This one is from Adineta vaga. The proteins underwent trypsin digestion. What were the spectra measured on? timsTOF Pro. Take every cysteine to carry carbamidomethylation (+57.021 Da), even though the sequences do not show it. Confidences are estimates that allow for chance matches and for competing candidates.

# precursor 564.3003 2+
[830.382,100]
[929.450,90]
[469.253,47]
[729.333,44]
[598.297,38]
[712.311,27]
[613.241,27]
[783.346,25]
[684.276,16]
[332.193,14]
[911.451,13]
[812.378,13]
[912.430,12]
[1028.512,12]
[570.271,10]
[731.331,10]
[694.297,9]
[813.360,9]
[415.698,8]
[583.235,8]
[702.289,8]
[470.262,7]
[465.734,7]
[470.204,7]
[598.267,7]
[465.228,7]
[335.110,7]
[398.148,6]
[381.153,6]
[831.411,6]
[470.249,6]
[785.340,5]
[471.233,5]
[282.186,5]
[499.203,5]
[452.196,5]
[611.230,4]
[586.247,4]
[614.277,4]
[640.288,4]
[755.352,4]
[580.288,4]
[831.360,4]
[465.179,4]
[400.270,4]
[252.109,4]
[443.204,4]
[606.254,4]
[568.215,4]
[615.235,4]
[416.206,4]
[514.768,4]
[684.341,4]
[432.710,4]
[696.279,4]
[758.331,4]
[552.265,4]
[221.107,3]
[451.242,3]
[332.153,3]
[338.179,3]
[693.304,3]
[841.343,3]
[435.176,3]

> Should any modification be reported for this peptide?
No, none.

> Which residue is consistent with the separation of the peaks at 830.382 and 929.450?
The step is 99.068; valine (V) has residue mass 99.068 and matches it.

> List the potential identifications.
VVVTMEHNAK, probability 0.99

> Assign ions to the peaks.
{"internal HN": 252.109, "y3": 332.193, "internal EHN": 381.153, "internal MEH": 398.148, "y7(2+)": 415.698, "y4-H2O": 451.242, "y8(2+)": 465.228, "y8(2+)+i": 465.734, "y4": 469.253, "y9(2+)": 514.768, "y5-H2O": 580.288, "y5": 598.297, "y6-NH3": 712.311, "y6": 729.333, "y7-H2O": 812.378, "y7-NH3": 813.360, "y7": 830.382, "y8-H2O": 911.451, "y8-NH3": 912.430, "y8": 929.450, "y9": 1028.512}

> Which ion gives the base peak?
For m/z 830.382, the assignment is y7: the last 7 residues (TMEHNAK), charge 1+.

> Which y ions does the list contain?
y3, y4, y5, y6, y7, y8 and y9.

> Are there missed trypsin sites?
None.

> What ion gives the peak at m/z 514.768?
The signal at m/z 514.768 corresponds to y9(2+), namely the last 9 residues (VVTMEHNAK), charge 2+.